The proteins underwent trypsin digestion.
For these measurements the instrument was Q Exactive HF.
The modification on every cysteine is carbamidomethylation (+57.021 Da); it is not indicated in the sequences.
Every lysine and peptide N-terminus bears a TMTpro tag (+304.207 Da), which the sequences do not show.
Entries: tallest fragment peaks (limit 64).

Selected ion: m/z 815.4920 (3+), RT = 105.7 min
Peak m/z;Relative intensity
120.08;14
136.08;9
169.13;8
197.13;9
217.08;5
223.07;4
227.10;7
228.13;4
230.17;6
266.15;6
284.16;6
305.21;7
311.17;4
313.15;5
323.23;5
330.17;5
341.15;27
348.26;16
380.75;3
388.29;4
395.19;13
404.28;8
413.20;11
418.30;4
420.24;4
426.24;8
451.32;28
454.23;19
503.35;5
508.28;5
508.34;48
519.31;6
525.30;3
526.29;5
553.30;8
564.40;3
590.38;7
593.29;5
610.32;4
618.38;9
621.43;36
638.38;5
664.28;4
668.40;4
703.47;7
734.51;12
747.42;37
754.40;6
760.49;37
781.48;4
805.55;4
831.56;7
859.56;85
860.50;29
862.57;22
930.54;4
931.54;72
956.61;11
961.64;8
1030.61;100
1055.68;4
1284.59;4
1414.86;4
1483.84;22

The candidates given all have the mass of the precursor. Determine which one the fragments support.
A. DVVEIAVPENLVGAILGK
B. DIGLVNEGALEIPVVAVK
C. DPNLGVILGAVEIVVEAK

A
Matched b and y ion counts: 16 for A, 3 for B and 2 for C.

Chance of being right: 99%
Assignments: [(1030.61, "b7"), (931.54, "b6"), (508.34, "y2"), (747.42, "b4"), (621.43, "y3"), (860.50, "b5"), (451.32, "y1"), (341.15, "int(PEN)"), (1483.84, "b11"), (862.57, "y6"), (454.23, "int(PENL)"), (734.51, "y4"), (618.38, "b3"), (197.13, "int(VP)"), (169.13, "int(VP-CO)"), (961.64, "y7"), (553.30, "int(PENLV)"), (227.10, "int(PE)"), (590.38, "a3"), (305.21, "intact tag"), (519.31, "b2"), (1414.86, "y11"), (420.24, "b1"), (228.13, "int(NL)"), (805.55, "y5"), (610.32, "int(PENLVG)")]